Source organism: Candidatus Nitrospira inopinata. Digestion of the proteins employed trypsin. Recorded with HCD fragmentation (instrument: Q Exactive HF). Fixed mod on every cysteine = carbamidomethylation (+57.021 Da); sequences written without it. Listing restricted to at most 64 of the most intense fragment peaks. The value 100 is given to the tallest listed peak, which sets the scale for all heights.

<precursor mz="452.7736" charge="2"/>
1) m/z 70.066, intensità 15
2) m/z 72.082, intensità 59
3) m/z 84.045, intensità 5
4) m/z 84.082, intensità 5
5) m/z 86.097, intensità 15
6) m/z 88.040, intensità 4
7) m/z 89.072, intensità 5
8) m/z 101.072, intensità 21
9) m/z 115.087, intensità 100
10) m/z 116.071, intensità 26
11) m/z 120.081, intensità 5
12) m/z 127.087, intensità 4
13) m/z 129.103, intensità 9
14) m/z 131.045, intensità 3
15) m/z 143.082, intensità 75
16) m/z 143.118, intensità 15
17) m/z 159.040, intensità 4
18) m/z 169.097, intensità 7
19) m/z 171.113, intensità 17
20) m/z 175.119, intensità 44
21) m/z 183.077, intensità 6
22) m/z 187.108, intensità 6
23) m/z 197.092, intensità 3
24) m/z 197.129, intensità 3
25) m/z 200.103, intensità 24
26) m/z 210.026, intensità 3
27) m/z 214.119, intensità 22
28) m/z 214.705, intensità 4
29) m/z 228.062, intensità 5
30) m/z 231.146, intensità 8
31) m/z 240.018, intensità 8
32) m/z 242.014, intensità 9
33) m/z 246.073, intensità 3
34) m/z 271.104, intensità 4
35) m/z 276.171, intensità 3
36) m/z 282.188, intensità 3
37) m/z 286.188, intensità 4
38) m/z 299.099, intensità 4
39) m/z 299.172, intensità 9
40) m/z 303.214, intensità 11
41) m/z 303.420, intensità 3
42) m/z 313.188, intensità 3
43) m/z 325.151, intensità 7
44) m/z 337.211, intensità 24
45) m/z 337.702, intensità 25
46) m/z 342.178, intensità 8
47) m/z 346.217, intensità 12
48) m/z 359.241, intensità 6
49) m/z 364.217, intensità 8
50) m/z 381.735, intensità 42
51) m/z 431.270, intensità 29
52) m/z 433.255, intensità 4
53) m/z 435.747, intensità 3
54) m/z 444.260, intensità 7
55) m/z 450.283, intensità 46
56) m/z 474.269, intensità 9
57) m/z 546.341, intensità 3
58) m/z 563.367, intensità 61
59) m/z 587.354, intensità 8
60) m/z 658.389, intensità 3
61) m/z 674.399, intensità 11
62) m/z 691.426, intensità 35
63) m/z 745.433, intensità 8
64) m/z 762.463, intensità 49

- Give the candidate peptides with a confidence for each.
  [+43.0058]-VAQIFKR [high, 85%]

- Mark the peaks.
  a1	115.09
b1	143.08
y4	563.37
immonium V	72.08
y6	762.46
y3	450.28
y1	175.12
y6^2	381.74
y5	691.43
y5-NH3^2	337.70
int AQ	200.10
b2	214.12
immonium Q	101.07
immonium L/I	86.10
y5^2	346.22
y2	303.21
y5-NH3	674.40
y6-NH3	745.43
b3	342.18
precursor-NH3^2	444.26
b3-NH3	325.15
immonium F	120.08
immonium Q-NH3	84.05
immonium K-NH3	84.08
y3-NH3	433.26
y2-NH3	286.19
int FK	276.17
y4^2	282.19
y4-NH3	546.34
int AQI	313.19

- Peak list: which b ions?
  b1, b2 and b3.

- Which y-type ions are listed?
  y1, y2, y3, y4, y5 and y6.

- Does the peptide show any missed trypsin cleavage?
  Cleavage was missed after K6, for a total of 1.